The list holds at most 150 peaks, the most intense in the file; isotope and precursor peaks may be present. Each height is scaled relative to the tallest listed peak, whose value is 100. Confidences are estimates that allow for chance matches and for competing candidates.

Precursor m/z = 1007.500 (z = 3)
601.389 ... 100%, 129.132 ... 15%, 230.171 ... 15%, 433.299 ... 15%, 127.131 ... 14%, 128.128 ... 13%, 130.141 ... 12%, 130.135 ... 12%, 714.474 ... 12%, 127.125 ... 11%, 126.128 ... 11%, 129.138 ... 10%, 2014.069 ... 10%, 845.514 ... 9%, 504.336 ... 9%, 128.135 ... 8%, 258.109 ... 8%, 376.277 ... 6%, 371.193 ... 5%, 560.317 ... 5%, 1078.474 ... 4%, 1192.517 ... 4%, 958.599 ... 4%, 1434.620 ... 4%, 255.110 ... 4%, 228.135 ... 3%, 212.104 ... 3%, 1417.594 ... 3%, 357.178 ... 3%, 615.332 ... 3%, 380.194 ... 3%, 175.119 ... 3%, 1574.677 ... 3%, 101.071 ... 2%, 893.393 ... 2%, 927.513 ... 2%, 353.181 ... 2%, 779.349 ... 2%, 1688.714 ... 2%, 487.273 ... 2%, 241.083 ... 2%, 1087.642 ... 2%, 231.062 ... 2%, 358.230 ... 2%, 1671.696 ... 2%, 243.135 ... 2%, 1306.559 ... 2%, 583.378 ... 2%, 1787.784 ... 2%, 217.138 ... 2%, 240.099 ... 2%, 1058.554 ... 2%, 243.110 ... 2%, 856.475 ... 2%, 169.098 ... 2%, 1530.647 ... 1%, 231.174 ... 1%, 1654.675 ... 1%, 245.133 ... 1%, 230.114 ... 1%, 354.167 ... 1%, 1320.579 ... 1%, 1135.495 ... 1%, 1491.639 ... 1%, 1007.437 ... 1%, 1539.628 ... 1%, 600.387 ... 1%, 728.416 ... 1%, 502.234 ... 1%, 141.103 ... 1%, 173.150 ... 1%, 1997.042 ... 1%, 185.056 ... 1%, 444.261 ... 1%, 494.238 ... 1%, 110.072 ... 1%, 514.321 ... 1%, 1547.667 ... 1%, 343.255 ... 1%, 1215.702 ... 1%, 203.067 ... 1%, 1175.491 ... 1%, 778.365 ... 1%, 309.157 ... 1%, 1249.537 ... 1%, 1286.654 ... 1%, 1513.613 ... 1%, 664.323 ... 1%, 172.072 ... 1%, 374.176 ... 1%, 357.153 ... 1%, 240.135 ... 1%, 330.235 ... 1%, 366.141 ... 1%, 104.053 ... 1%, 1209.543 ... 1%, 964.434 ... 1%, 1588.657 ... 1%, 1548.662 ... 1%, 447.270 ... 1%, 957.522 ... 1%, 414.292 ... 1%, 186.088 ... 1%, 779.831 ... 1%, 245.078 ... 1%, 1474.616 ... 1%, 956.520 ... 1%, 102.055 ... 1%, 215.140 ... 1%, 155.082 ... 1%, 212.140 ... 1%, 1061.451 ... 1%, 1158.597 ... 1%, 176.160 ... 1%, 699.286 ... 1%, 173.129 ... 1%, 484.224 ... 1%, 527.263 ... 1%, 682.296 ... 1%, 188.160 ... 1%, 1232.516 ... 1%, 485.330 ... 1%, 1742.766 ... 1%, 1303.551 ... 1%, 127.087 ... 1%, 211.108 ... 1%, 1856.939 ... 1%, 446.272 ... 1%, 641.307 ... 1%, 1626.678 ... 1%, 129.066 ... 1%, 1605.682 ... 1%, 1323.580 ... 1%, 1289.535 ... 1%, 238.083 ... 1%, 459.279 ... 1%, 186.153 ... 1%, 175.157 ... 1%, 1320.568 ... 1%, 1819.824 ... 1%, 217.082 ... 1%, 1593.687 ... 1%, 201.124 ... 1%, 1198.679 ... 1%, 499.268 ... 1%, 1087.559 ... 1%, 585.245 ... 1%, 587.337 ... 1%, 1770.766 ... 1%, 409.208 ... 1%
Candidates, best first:
* GGPPGQFHDNANGGQNGTVQEIMIPAGK[TMT6plex] (prob. 0.99)
Mods: a TMT 6/10/11-plex tag on K28; Chemical formula: C126[13C]4H203N38[15N]O42S; Calculated mass: 3019.4773 Da; Matched intensity: 81%; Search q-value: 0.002; From protein: Far upstream element-binding protein 2 (KHSRP, Q92945)
Ion assignments: imm. Q 101.071, imm. E 102.055, imm. M 104.053, imm. H 110.072, reporter 126.128, int. GP-28 127.087, reporter 127.125, reporter 127.131, reporter 128.128, reporter 128.135, int. AG 129.066, reporter 129.132, reporter 129.138, reporter 130.135, reporter 130.141, int. PA-28 141.103, int. GP 155.082, int. PA 169.098, int. NG 172.072, int. TV-28 173.129, int. GQ 186.088, int. TV 201.124, b3 212.104, int. EI-28 215.140, int. IM-28 217.138, int. VQ 228.135, int. QE-28 230.114, intact tag 230.171, intact tag isotope 231.174, int. QE-18 240.099, int. QN 243.110, int. EI 243.135, int. IM 245.133, int. QE 258.109, b4 309.157, int. QEI-18 353.181, int. NANG 357.153, int. VQE 357.178, int. QEI 371.193, int. EIM 374.176, y1 376.277, int. PPGQ 380.194, y2 433.299, b6 494.238, int. QEIM 502.234, y3 504.336, int. PPGQF 527.263, y4-18 583.378, y4 601.389, b7 641.307, int. PPGQFH 664.323, int. PGQFHD 682.296, y5 714.474, y12-17^2+ 728.416, b8 778.365, y6 845.514, b9 893.393, y7 958.599, b11-17 1061.451, b11 1078.474, y8 1087.642, b12-17 1175.491, b12 1192.517, y9-17 1198.679, y9 1215.702, b13-17 1232.516, b13 1249.537, b14-17 1289.535, b14 1306.559, b15-17 1417.594, b15 1434.620, b16-18 1530.647, b17-17 1588.657, b17 1605.682, b18-18 1688.714, b19-18 1787.784, y18-17 1997.042, y18 2014.069

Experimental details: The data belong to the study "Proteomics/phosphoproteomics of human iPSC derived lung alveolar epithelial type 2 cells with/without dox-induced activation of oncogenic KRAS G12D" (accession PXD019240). The sample material stems from Homo sapiens. Sample conditions: strain: iPSC line with NKX2-1 GFP and SFTPC tdTomato reporters; material: iPSC-derived alveolar epithelial type 2 cells; genotype: doxycycline-inducible KRAS G12D in AAVS1; extract: whole proteome; tmt mix: doxycycline vs vehicle. The sample was digested using trypsin. Instrument: Q Exactive HF-X. Peaks come from MaxQuant's processed lists, in which most multiply charged fragments are given as 1+.